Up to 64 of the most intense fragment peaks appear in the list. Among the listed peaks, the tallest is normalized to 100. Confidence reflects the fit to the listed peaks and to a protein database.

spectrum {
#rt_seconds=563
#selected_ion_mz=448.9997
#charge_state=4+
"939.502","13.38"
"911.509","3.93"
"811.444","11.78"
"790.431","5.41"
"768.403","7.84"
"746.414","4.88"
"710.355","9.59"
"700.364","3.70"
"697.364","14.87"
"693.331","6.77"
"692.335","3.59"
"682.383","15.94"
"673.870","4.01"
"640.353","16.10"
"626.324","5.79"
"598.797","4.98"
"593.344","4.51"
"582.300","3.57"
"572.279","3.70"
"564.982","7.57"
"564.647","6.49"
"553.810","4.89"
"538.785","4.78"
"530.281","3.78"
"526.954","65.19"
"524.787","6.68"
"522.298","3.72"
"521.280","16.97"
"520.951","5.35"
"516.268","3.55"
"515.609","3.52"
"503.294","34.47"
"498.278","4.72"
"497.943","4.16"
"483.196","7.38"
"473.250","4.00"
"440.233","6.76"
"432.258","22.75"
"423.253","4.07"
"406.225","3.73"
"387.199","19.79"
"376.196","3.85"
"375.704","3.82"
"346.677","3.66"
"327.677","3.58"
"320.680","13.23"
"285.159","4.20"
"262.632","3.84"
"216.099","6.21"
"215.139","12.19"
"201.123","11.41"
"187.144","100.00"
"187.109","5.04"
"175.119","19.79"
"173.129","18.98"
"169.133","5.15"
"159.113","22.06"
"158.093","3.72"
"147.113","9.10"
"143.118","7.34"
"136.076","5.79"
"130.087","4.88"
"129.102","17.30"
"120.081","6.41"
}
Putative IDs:
1. TLSQTRPLQQHAGLSR (prob. 99%)
Molecular formula: C75H129N27O24; Calculated monoisotopic mass: 1791.9704 Da; Mass error: -0.4 ppm; Intensity explained: 57%; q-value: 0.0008; Measured neutral mass: 1791.970 Da; Residues whose order the peaks leave open: T5-R6, P7-Q10, G13-S15
Annotated peaks: y1-17 at 158.09, internal LS-28 at 173.13, y1 at 175.12, a2 at 187.14, internal LS at 201.12, b2 at 215.14, internal SQ at 216.10, y6^2 at 320.68, y7-18^2 at 375.70, y7-17^2 at 376.20, y4 at 432.26, internal SQTR at 473.25, y13^3 at 497.94, y13^3+i at 498.28, y5 at 503.29, y14^3 at 526.95, y10^2 at 553.81, y15^3 at 564.65, y15^3+i at 564.98, y6 at 640.35, y12-17^2 at 673.87, y12^2 at 682.38, y13^2 at 746.41

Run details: Single run from the rat cardiomyoblast cell line H9c2, labelled GA. Recorded for this sample: strain: H9c2. The sample was digested using trypsin. Peptides were fragmented with HCD.